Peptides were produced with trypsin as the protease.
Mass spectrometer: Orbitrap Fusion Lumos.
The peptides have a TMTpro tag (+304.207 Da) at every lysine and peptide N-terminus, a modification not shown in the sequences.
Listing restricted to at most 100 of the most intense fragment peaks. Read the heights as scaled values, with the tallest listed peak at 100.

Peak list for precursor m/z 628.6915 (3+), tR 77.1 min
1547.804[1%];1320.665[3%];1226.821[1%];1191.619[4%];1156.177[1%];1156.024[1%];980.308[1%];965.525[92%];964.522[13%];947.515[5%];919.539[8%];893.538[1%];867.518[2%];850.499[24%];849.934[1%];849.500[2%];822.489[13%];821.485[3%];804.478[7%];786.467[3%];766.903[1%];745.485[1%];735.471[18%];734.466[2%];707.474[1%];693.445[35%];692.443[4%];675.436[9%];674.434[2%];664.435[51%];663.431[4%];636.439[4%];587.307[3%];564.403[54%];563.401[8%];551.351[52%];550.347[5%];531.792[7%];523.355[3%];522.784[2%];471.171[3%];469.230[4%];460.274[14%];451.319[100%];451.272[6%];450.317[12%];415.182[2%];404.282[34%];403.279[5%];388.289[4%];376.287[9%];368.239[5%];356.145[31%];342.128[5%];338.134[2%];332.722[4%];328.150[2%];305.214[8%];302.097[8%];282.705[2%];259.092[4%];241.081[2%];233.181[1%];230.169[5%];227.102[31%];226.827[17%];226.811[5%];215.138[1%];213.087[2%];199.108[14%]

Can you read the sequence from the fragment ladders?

With m/z 628.6915 and charge 3+, the precursor has a neutral mass of 1883.053 Da.

The y ions, taken from the C-terminus, build up from water plus a proton (19.018):
y1 451.319: +432.301 = K(+304.21)
y2 564.403: +113.084 = L/I
y3 693.445: +129.042 = E
y4 822.489: +129.044 = E
y5 919.539: +97.050 = P
What is left from the last y ion to MH+: 964.52 = a gap, not read here

b series, N-terminal residue first, counted from a proton (1.007):
b1 404.282: +403.275 = V with the terminal +304.21
b2 551.351: +147.069 = F
b3 664.435: +113.084 = L/I
b4 735.471: +71.036 = A
b5 850.499: +115.028 = D
b6 965.525: +115.026 = D
b8 1191.619: +226.094 = a mass that would fit E + P
b9 1320.665: +129.046 = E
What remains between the final b ion and the whole peptide (MH+, less water)? 545.38 = a mass that would fit K(+304.21) + L/I

VFLADDPEEIK is the matched peptide, and its calculated mass is 1883.054 Da. Telling L from I takes more than these masses.

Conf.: 99%
Marked peaks: y1 = 451.319, y2 = 564.403, y2++ = 282.705, y3 = 693.445, y4 = 822.489, y5 = 919.539, y5++ = 460.274, b1 = 404.282, b2 = 551.351, b3 = 664.435, b4 = 735.471, b5 = 850.499, b6 = 965.525, b8 = 1191.619, b9 = 1320.665, y3-H2O = 675.436, y4-H2O = 804.478, y5-H2O++ = 451.272, b6-H2O = 947.515, a1 = 376.287, a2 = 523.355, a3 = 636.439, a4 = 707.474, internal PE-CO = 199.108, internal DP = 213.087, internal PE = 227.102, internal EE-H2O = 241.081, internal EE = 259.092, internal ADD = 302.097, internal PEE-H2O = 338.134, internal DPE = 342.128, internal PEE = 356.145, internal LADD = 415.182, internal PEEI = 469.230, internal DPEE = 471.171, intact tag = 305.214